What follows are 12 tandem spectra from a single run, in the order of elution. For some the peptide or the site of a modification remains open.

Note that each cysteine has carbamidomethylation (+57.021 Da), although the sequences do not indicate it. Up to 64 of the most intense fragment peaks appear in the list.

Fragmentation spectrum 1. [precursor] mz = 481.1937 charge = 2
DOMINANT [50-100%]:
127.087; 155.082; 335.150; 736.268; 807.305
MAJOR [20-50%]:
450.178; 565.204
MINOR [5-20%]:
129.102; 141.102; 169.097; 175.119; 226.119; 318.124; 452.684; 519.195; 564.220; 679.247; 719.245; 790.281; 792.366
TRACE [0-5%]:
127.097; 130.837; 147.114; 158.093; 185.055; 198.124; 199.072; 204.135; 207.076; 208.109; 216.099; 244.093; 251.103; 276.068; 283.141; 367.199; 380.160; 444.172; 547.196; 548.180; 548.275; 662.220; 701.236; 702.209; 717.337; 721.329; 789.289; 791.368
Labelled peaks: 175.12 (y1), 335.15 (y2), 450.18 (y3), 565.20 (y4), 679.25 (y5), 736.27 (y6), 807.31 (y7), 452.68 (y8^2), 155.08 (b2), 226.12 (b3), 283.14 (b4), 158.09 (y1-17), 318.12 (y2-17), 547.20 (y4-18), 548.18 (y4-17), 662.22 (y5-17), 719.25 (y6-17), 789.29 (y7-18), 790.28 (y7-17), 444.17 (y8-17^2), 208.11 (b3-18), 380.16 (b5-17), 127.09 (a2), 198.12 (a3), 141.10 (int(PA-28)), 169.10 (int(PA)), 276.07 (int(DC))
Assignment: GPAGNN[+0.9840]DCR (75%); else GPAGN[+0.9840]NDCR (25%)
Protein match: Serine/arginine-rich splicing factor 1 (SRSF1, Q07955)
Organism: Homo sapiens

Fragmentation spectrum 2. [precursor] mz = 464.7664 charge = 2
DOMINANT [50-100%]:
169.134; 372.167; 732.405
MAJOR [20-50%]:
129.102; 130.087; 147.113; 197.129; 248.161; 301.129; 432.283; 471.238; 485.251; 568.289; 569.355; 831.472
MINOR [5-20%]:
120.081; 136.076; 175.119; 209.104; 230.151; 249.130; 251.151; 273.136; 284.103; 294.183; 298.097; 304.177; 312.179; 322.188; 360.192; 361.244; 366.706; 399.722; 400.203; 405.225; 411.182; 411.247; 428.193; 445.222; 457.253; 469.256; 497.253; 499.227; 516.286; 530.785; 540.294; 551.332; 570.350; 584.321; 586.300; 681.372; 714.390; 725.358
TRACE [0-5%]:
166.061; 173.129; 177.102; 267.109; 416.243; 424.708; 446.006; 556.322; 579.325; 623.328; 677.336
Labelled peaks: 147.11 (y1), 248.16 (y2), 361.24 (y3), 432.28 (y4), 732.41 (y6), 366.71 (y6^2), 831.47 (y7), 416.24 (y7^2), 197.13 (b2), 360.19 (b3), 497.25 (b4), 249.13 (b4^2), 568.29 (b5), 681.37 (b6), 129.10 (y1-18), 130.09 (y1-17), 230.15 (y2-18), 551.33 (y5-18), 714.39 (y6-18), 169.13 (a2), 469.26 (a4), 540.29 (a5), 209.10 (int(HA)), 273.14 (int(YH-28)), 301.13 (int(YH)), 322.19 (int(HAI)), 372.17 (int(YHA)), 471.24 (int(VYHA)), 485.25 (int(YHAI)), 136.08 (Y immonium)
Assignment: PVYHAITK (99%)
Elemental formula: C44H69N11O11
Protein match: U5 small nuclear ribonucleoprotein 200 kDa helicase (SNRNP200, O75643)
Organism: Homo sapiens
Order taken from the database: none

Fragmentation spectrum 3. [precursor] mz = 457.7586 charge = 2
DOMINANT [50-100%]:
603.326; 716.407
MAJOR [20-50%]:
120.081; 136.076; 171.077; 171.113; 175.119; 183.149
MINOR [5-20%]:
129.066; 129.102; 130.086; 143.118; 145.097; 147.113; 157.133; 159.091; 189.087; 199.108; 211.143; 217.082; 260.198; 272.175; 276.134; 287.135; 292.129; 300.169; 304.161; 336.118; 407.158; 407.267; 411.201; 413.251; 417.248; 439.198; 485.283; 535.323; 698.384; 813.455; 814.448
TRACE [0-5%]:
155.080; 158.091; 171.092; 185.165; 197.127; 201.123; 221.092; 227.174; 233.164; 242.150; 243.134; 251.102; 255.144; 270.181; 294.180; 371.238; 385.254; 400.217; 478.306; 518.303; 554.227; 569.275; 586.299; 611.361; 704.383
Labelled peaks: 175.12 (y1), 304.16 (y2), 417.25 (y3), 603.33 (y4), 716.41 (y5), 813.46 (y6), 199.11 (b2), 611.36 (b5), 158.09 (y1-17), 287.14 (y2-17), 400.22 (y3-17), 586.30 (y4-17), 294.18 (b3-18), 171.11 (a2), 159.09 (W immonium)
Assignment: TPIWIER (99%)
Elemental formula: C43H67N11O11
Protein match: Neutral alpha-glucosidase AB (GANAB, Q14697)
Organism: Homo sapiens
Order taken from the database: none

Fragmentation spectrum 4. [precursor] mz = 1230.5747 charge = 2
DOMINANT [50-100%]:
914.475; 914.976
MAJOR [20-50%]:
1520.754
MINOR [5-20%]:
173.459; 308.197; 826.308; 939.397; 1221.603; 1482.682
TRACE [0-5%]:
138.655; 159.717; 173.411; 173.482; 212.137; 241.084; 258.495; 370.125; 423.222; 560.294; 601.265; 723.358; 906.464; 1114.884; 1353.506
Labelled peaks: 560.29 (y4), 723.36 (y5), 1221.60 (y10), 1520.75 (y13), 914.48 (y16^2), 826.31 (b7), 939.40 (b8), 241.08 (b2-18), 370.13 (b3-18), 308.20 (int(PPL)), 423.22 (int(DPPL)), 914.98 (y16^2 M+1)
Assignment: EEEEDPPLPTTPTSVNYHFTR at M+1 (90%)
Elemental formula: C108H159N27O39
Protein match: S-adenosylmethionine-dependent nucleotide dehydratase RSAD2 (RSAD2, Q8WXG1)
Organism: Homo sapiens
Order taken from the database: E1-D5, P9-T11, P12-N16, H18-R21

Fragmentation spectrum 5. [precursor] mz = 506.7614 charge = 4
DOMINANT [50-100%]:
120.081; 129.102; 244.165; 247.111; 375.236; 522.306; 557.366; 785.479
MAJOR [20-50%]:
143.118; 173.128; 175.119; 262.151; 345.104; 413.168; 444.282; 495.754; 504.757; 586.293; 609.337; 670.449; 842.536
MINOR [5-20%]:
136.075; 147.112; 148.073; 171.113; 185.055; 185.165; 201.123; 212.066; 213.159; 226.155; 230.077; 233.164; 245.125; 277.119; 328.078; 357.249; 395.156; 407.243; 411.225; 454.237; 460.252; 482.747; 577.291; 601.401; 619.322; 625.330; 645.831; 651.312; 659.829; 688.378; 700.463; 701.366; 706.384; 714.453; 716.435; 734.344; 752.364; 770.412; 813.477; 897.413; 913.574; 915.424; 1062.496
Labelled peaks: 175.12 (y1), 262.15 (y2), 375.24 (y3), 522.31 (y4), 609.34 (y5), 706.38 (y6), 770.41 (b8), 454.24 (b9^2), 504.76 (b10^2), 586.29 (b11^2), 659.83 (b12^2), 245.13 (y2-17), 688.38 (y6-18), 120.08 (b3-18^2), 495.75 (b10-18^2), 577.29 (b11-18^2), 651.31 (b12-17^2), 136.08 (Y immonium)
Assignment: GAKPDSTLHTYFPSFLSR (99%)
Elemental formula: C93H138N24O27
Protein match: Transmembrane protein 214 (TMEM214, Q6NUQ4)
Organism: Homo sapiens
Order taken from the database: G1-L8

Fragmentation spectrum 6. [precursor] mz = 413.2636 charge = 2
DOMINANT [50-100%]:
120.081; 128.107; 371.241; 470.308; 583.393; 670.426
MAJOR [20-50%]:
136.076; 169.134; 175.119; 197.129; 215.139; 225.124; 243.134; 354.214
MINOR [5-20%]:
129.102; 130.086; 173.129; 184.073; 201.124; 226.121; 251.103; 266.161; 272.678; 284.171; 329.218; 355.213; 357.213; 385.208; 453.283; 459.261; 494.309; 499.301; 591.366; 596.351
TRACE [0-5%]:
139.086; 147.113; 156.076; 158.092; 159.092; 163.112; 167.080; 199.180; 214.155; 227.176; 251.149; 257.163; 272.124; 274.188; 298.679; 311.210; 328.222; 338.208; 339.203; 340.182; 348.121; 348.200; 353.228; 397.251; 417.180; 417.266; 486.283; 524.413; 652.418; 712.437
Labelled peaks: 175.12 (y1), 274.19 (y2), 371.24 (y3), 470.31 (y4), 583.39 (y5), 712.44 (y6), 243.13 (b2), 158.09 (y1-17), 257.16 (y2-17), 353.23 (y3-18), 354.21 (y3-17), 453.28 (y4-17), 225.12 (b2-18), 338.21 (b3-18), 215.14 (a2), 328.22 (a3), 169.13 (int(VP-28)), 197.13 (int(VP))
Assignment: LEIVPVR (99%)
Elemental formula: C38H68N10O10
Protein match: Nuclear cap-binding protein subunit 3 (NCBP3, Q53F19)
Organism: Homo sapiens
Order taken from the database: none

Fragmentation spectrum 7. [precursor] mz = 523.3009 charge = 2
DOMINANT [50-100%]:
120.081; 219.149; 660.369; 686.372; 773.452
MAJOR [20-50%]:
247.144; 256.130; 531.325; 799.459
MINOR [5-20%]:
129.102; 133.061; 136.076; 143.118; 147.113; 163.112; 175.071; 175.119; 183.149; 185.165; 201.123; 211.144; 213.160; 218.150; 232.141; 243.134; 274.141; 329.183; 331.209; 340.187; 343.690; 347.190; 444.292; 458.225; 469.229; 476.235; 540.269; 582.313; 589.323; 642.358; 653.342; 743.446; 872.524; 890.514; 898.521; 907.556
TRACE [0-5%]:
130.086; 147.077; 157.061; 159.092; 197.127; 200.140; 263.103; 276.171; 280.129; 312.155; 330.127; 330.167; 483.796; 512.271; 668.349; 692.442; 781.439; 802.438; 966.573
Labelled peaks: 147.11 (y1), 218.15 (y2), 347.19 (y3), 476.24 (y4), 589.32 (y5), 686.37 (y6), 343.69 (y6^2), 799.46 (y7), 898.52 (y8), 247.14 (b2), 129.10 (y1-18), 130.09 (y1-17), 200.14 (y2-18), 201.12 (y2-17), 329.18 (y3-18), 330.17 (y3-17), 458.23 (y4-18), 781.44 (y7-18), 219.15 (a2), 183.15 (int(LP-28)), 185.17 (int(VL-28)), 211.14 (int(LP)), 213.16 (int(VL)), 243.13 (int(LE)), 330.13 (int(EEA)), 340.19 (int(PLE)), 469.23 (int(PLEE)), 540.27 (int(PLEEA)), 120.08 (F immonium)
Assignment: FVLPLEEAK (99%)
Elemental formula: C50H80N10O14
Protein match: S-adenosylmethionine-dependent nucleotide dehydratase RSAD2 (RSAD2, Q8WXG1)
Organism: Homo sapiens
Order taken from the database: none

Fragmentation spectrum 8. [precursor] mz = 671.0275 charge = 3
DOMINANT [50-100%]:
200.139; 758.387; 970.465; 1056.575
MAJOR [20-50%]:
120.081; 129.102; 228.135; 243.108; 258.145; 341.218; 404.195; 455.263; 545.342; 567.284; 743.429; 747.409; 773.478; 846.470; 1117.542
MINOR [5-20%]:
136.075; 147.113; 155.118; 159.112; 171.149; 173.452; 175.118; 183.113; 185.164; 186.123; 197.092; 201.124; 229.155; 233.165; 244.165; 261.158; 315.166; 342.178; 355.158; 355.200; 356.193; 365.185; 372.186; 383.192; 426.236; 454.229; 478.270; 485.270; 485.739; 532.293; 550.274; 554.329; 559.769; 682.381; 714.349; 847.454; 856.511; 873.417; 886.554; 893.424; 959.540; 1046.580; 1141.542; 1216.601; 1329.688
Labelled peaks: 147.11 (y1), 404.20 (y3), 532.29 (y4), 758.39 (y6), 873.42 (y7), 970.47 (y8), 485.74 (y8^2), 1117.54 (y9), 1216.60 (y10), 1329.69 (y11), 228.14 (b2), 341.22 (b3), 554.33 (b5), 682.38 (b6), 129.10 (y1-18), 200.14 (a2), 243.11 (int(NQ)), 258.15 (int(EK)), 342.18 (int(VNQ)), 355.20 (int(PEK)), 356.19 (int(NQL)), 455.26 (int(IVNQ)), 120.08 (F immonium)
Assignment: NIIVNQLVFPDPEKPCK (98%)
Elemental formula: C91H147N23O26S
Protein match: ATPase GET3 (GET3, O43681)
Organism: Homo sapiens
Order taken from the database: N1-I2, V4-N5, P12-E13, P15-C16

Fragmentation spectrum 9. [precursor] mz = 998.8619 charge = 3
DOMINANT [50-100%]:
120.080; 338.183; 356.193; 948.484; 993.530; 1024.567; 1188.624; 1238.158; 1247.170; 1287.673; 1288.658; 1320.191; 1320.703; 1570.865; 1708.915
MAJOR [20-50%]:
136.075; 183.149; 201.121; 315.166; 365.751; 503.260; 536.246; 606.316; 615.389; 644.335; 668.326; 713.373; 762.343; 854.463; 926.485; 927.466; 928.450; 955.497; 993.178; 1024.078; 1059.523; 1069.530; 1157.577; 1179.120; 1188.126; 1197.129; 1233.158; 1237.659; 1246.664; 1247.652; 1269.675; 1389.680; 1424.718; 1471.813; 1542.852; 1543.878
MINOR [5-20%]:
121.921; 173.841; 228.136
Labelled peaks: 356.19 (y3), 503.26 (y4), 948.48 (y9), 1287.67 (y12), 644.34 (y12^2), 1424.72 (y13), 228.14 (b2), 315.17 (b3), 606.32 (b11^2), 1471.81 (b13), 1570.87 (b14), 854.46 (b15^2), 1197.13 (b22^2), 1246.66 (b23^2), 1320.19 (b24^2), 201.12 (y2-18), 338.18 (y3-18), 1059.52 (y10-18), 1188.13 (b22-18^2), 1188.62 (b22-17^2), 1237.66 (b23-18^2), 1238.16 (b23-17^2), 993.18 (precursor-17^3), 120.08 (F immonium), 1247.17 (b23^2 M+1), 1320.70 (b24^2 M+1)
Assignment: LNSVQSSERPLFLVHPIEGSTTVFHSL (90%)
Elemental formula: C135H212N36O41
Protein match: Fatty acid synthase (FASN, P49327)
Organism: Homo sapiens
Order taken from the database: L1-N2, V4-L11, F12-L13, P16-E18, G19-T22, H25-L27

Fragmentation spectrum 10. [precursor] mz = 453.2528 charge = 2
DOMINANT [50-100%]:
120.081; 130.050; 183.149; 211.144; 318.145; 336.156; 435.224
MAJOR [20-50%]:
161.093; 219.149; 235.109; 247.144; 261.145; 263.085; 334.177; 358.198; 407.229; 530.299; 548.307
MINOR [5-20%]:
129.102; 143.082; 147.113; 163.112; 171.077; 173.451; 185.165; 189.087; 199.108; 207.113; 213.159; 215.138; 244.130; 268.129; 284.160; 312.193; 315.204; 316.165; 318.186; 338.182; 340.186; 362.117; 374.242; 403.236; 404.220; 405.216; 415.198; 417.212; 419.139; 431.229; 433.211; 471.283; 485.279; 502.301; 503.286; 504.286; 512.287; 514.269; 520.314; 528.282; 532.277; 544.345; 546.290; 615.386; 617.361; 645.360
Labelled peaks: 261.15 (y2), 358.20 (y3), 471.28 (y4), 189.09 (b2), 336.16 (b3), 435.22 (b4), 548.31 (b5), 645.36 (b6), 130.05 (y1-18), 340.19 (y3-18), 171.08 (b2-18), 318.15 (b3-18), 417.21 (b4-18), 530.30 (b5-18), 161.09 (a2), 407.23 (a4), 520.31 (a5), 617.36 (a6), 183.15 (int(LP-28)), 185.17 (int(VL-28)), 207.11 (int(SF-28)), 211.14 (int(LP)), 213.16 (int(VL)), 219.15 (int(FV-28)), 235.11 (int(SF)), 247.14 (int(FV)), 316.17 (int(SFV-18)), 334.18 (int(SFV)), 120.08 (F immonium)
Assignment: TSFVLPLE (98%)
Elemental formula: C43H68N8O13
Protein match: S-adenosylmethionine-dependent nucleotide dehydratase RSAD2 (RSAD2, Q8WXG1)
Organism: Homo sapiens
Order taken from the database: T1-S2, L7-E8

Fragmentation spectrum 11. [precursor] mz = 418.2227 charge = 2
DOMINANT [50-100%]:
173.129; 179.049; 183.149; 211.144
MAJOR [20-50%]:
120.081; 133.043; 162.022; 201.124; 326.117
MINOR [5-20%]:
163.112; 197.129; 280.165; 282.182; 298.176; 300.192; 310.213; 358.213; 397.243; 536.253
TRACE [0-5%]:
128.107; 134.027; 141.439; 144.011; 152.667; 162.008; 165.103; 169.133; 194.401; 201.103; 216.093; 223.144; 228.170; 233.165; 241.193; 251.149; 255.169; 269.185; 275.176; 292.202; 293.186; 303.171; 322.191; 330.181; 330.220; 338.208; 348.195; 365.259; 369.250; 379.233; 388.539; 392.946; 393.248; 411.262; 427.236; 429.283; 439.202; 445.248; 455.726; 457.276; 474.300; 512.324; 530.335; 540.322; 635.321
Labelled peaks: 179.05 (y1), 326.12 (y2), 439.20 (y3), 536.25 (y4), 635.32 (y5), 201.12 (b2), 300.19 (b3), 397.24 (b4), 282.18 (b3-18), 379.23 (b4-18), 173.13 (a2), 369.25 (a4), 169.13 (int(VP-28)), 183.15 (int(PL-28)), 197.13 (int(VP)), 211.14 (int(PL)), 310.21 (int(LVP)), 358.21 (int(PLF)), 120.08 (F immonium), 133.04 (C(cam) immonium)
Assignment: SLVPLFC (95%)
Elemental formula: C39H62N8O10S
Protein match: S-adenosylmethionine-dependent nucleotide dehydratase RSAD2 (RSAD2, Q8WXG1)
Organism: Homo sapiens
Order taken from the database: S1-L2

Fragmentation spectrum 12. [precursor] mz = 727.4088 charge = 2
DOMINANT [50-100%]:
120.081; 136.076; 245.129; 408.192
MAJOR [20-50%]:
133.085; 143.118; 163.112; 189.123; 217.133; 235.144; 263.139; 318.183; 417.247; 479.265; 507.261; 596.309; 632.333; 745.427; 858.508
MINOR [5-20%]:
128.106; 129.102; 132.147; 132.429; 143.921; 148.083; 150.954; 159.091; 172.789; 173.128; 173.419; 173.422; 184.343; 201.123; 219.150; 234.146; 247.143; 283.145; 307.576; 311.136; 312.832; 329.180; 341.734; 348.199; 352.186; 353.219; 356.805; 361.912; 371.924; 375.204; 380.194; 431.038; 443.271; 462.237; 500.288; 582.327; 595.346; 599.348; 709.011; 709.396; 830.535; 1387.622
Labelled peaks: 189.12 (y2), 352.19 (y3), 596.31 (y5), 709.40 (y6), 318.18 (b3), 417.25 (b4), 632.33 (b6), 745.43 (b7), 858.51 (b8), 143.12 (a2), 329.18 (int(QSL)), 375.20 (int(FVQ)), 408.19 (int(PFY)), 462.24 (int(FVQS)), 507.26 (int(PFYV)), 120.08 (F immonium), 136.08 (Y immonium)
Assignment: GIFVQSLIPFYVA (99%)
Elemental formula: C73H108N14O17
Protein match: Inactive hydroxysteroid dehydrogenase-like protein 1 (HSDL1, Q3SXM5)
Organism: Homo sapiens
Order taken from the database: G1-F3, Q5-S6, P9-F10, V12-A13

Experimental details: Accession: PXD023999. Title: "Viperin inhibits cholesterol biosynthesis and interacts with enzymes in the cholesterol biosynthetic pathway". Origin (species): Homo sapiens. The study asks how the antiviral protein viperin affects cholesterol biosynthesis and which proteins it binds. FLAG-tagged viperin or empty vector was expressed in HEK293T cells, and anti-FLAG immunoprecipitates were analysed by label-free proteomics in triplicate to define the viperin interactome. Recorded for this sample: strain: HEK293T; material: cells; genotype: 3x-FLAG-viperin overexpression; treatment: anti-FLAG pull-down; extract: anti-FLAG immunoprecipitation. Proteins were proteolysed with trypsin. Instrument: Orbitrap Fusion; fragmentation: HCD.